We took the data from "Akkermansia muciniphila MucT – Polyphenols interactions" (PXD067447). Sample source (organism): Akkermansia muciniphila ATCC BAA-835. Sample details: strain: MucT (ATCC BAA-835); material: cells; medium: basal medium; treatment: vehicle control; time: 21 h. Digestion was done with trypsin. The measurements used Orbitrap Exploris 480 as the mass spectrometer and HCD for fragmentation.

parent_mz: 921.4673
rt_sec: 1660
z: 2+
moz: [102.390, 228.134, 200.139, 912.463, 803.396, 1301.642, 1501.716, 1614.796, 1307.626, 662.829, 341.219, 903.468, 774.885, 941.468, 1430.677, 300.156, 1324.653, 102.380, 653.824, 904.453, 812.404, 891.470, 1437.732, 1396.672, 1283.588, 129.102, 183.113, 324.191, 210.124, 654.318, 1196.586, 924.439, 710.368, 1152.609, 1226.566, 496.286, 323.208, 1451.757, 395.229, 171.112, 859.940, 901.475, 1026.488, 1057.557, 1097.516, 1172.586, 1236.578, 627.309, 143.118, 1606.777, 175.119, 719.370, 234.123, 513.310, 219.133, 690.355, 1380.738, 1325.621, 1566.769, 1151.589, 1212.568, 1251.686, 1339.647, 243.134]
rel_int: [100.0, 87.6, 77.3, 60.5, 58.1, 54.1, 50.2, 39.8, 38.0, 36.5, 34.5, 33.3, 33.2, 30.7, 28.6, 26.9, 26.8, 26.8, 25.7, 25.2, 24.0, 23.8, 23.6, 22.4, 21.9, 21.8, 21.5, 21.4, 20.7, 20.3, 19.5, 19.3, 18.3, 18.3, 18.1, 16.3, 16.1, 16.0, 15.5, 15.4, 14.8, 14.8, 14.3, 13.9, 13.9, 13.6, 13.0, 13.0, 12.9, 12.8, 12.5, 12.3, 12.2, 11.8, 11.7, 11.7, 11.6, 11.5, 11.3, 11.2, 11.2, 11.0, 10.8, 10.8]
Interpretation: QVIAEEDRPSAGALEGLS (confident)
Modified residues: none
Formula: C77H128N22O30
Calculated monoisotopic mass: 1840.9167 Da
Mass error: +1.8 ppm
Share of listed intensity explained: 68%
Bond coverage: 13 of 17
From protein: Ribonuclease PH (rph, B2UNC2)
Position in protein: 246-263
Taxon: Akkermansia muciniphila
Observed mass: 1840.920 Da
Specificity: one end was not made by the enzyme
Residues the ladder does not order: Q1-V2, P9-A11, L17-S18
What each peak is:
- internal GL-CO, 143.118
- internal GL, 171.112
- a2, 200.139
- b2-H2O, 210.124
- y2, 219.133
- b2, 228.134
- internal LE, 243.134
- internal LEG, 300.156
- b3-H2O, 323.208
- b3-NH3, 324.191
- b3, 341.219
- b4-NH3, 395.229
- b12 2+, 627.309
- b13-H2O 2+, 653.824
- b13-NH3 2+, 654.318
- b13 2+, 662.829
- b14-H2O 2+, 710.368
- b14 2+, 719.370
- b15-H2O 2+, 774.885
- b16-H2O 2+, 803.396
- b16 2+, 812.404
- b17-H2O 2+, 859.940
- y10, 901.475
- precursor-H2O 2+, 912.463
- b8-NH3, 924.439
- b8, 941.468
- y11, 1057.557
- y12, 1172.586
- b11, 1196.586
- b12-NH3, 1236.578
- y13, 1301.642
- b13-NH3, 1307.626
- b13, 1324.653
- y14, 1430.677
- b14, 1437.732
- y15, 1501.716
- b15, 1566.769
- b16-NH3, 1606.777
- y16, 1614.796